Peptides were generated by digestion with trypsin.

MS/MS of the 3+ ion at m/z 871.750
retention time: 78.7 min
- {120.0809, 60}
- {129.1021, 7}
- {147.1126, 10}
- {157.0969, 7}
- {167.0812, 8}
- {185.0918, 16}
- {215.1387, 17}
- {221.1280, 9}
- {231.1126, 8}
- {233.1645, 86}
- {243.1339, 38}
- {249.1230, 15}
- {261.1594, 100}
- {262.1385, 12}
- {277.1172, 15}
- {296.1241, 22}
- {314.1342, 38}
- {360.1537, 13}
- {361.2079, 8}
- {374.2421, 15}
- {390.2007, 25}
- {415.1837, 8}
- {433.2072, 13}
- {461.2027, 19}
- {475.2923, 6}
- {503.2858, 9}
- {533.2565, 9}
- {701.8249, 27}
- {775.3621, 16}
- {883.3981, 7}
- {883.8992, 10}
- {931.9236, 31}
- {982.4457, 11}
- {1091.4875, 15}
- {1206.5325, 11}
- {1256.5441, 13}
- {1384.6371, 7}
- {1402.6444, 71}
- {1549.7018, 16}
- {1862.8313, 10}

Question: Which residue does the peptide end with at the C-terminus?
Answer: Lysine, written K.

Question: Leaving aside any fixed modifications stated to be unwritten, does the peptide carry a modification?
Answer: Nope.

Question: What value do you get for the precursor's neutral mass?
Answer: Neutral mass = 3 × (m/z − 1.00728) = 2612.228 Da.

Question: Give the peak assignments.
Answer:
  120.0809 immonium F
  129.1021 y1-H2O
  147.1126 y1
  157.0969 int. PS-CO
  167.0812 int. PS-H2O
  185.0918 int. PS
  215.1387 int. LE-CO
  221.1280 int. FT-CO
  231.1126 int. FT-H2O
  233.1645 a2
  243.1339 int. LE
  249.1230 int. FT
  261.1594 b2
  262.1385 y2
  277.1172 int. EF
  296.1241 int. PSE-H2O
  314.1342 int. PSE
  361.2079 y3
  374.2421 b3
  390.2007 int. FLE
  415.1837 int. TPSE
  433.2072 int. FTPS
  461.2027 int. PSEF
  475.2923 a4
  503.2858 b4
  533.2565 y5
  701.8249 y13^2
  775.3621 y14^2
  883.3981 y16^2
  883.8992 y16^2 iso1
  931.9236 y17^2
  982.4457 y18^2
  1091.4875 y10
  1206.5325 y11
  1384.6371 y13-H2O
  1402.6444 y13
  1549.7018 y14
  1862.8313 y17

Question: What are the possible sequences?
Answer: LFLEFTPSEFPVDETGRDGDVDK
Estimated probability: 99%